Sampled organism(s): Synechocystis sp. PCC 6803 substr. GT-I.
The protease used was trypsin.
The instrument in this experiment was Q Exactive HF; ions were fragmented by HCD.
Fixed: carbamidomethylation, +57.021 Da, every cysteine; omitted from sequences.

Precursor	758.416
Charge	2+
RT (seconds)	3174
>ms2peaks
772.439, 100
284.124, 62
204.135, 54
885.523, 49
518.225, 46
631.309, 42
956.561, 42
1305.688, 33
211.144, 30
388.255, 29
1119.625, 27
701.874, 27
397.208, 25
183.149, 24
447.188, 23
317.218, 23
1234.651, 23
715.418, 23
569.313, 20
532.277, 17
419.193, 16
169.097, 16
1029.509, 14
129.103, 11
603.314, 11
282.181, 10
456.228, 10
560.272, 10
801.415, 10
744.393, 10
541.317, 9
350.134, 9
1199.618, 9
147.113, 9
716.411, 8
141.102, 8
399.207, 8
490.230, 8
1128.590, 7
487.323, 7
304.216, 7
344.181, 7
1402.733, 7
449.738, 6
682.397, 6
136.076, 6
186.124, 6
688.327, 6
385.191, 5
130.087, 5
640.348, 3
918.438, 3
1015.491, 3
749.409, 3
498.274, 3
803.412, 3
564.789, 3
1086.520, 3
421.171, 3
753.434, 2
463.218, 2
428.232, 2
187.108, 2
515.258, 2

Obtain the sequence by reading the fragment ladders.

A precursor at m/z 758.416 with charge 2+ means a neutral mass of 1514.817 Da.

The y-ion series, read from the C-terminus, with a start of 19.018 (water plus a proton):
y1 147.113: +128.095 = K
y2 204.135: +57.022 = G
y3 317.218: +113.083 = L/I
y4 388.255: +71.037 = A
y5 487.323: +99.068 = V
y7 715.418: +228.095 = a gap (could be D + L/I, or E + V, or M + P, or N + N, in either order)
y8 772.439: +57.021 = G
y9 885.523: +113.084 = L/I
y10 956.561: +71.038 = A
y11 1119.625: +163.064 = Y
y12 1234.651: +115.026 = D
y13 1305.688: +71.037 = A
y14 1402.733: +97.045 = P
Gap between the last y ion and the whole peptide (MH+): 113.09 = L/I

Starting from a proton (1.007), the b series reads from the N-terminus:
b2 211.144: +210.137 = a gap (could be L/I + P, in either order)
b3 282.181: +71.037 = A
b4 397.208: +115.027 = D
b5 560.272: +163.064 = Y
b6 631.309: +71.037 = A
b7 744.393: +113.084 = L/I
b8 801.415: +57.022 = G
b10 1029.509: +228.094 = a gap (could be D + L/I, or E + V, or M + P, or N + N, in either order)
b12 1199.618: +170.109 = a gap (could be A + V, or G + L/I, in either order)
From the end of the b ladder to the whole peptide (MH+, less water): 298.20 = a gap, left open

That gives LPADYALG[gap 228.094]VALGK; these steps do not settle the rest. Read L as L or I.

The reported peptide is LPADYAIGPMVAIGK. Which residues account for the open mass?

228.094: PM, 228.093 by calculation
Its calculated mass is 1514.817 Da, and the precursor gives 1514.817.

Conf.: 0.99
Peak assignments:
mz,ion
772.44,y8
284.12,int(PAD)
204.14,y2
885.52,y9
518.23,int(PADYA)
631.31,b6
956.56,y10
1305.69,y13
211.14,b2
388.26,y4
1119.63,y11
701.87,y14++
397.21,b4
183.15,a2
447.19,int(PADY)
317.22,y3
1234.65,y12
715.42,y7
569.31,int(PMVAIG)
532.28,a5
169.10,int(PA)
1029.51,b10
129.10,y1-H2O
603.31,a6
282.18,b3
560.27,b5
801.42,b8
744.39,b7
350.13,int(ADY)
1199.62,b12
147.11,y1
141.10,int(PA-CO)
399.21,int(IGPM)
487.32,y5
1402.73,y14
136.08,immonium Y
186.12,y2-H2O
385.19,int(GPMV)
130.09,y1-NH3
749.41,precursor-H2O++
421.17,int(ADYA)
463.22,int(DYAI)
187.11,y2-NH3